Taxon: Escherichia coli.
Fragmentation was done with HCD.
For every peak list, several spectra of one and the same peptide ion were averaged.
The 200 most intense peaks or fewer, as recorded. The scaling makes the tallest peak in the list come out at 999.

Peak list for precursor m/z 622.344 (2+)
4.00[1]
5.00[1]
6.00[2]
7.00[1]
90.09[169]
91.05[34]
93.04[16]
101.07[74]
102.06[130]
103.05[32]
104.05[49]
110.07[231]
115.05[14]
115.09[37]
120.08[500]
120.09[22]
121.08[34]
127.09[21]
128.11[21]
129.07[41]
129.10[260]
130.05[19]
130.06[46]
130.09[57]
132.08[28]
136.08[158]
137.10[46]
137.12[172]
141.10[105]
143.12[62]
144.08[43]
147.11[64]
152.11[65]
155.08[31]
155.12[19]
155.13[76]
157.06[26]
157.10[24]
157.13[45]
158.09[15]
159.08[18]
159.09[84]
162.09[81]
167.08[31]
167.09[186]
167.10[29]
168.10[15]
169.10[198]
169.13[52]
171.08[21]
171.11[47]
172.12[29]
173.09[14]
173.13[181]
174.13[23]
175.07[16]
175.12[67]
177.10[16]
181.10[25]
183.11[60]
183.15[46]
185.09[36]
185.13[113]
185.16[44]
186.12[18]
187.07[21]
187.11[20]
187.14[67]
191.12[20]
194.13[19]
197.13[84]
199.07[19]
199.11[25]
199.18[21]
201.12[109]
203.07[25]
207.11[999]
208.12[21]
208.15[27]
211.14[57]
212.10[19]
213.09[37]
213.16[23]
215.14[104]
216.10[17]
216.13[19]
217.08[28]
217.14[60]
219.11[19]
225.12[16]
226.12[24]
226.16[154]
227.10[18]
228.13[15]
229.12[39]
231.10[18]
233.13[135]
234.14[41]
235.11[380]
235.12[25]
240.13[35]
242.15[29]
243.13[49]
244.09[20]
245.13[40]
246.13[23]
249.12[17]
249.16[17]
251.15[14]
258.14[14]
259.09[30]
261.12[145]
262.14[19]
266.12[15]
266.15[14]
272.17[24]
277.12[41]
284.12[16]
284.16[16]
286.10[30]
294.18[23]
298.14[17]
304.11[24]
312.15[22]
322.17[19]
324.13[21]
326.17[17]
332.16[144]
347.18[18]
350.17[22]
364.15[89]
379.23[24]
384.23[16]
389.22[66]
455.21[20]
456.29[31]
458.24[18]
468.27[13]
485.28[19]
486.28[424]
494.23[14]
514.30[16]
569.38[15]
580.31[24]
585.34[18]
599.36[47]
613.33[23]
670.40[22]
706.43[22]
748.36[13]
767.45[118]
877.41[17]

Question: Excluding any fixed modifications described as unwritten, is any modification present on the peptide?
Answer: Yes; a heavy SILAC label on K11.

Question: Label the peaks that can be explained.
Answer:
- 102.06: imm E
- 120.08: imm F
- 121.08: imm F iso1
- 136.08: imm Y
- 137.12: y1-H2O
- 155.13: y1
- 207.11: a2
- 208.12: a2 iso1
- 208.15: y2-H2O
- 226.16: y2
- 235.11: b2
- 332.16: int PYA
- 364.15: b3
- 379.23: int PALP
- 384.23: y7++
- 389.22: y3
- 468.27: y4-H2O
- 486.28: y4
- 599.36: y5
- 613.33: p-H2O++
- 670.40: y6
- 767.45: y7

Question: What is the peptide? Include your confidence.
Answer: SFELPALPYAK[Label:13C(6)15N(2)] (confidence 99%)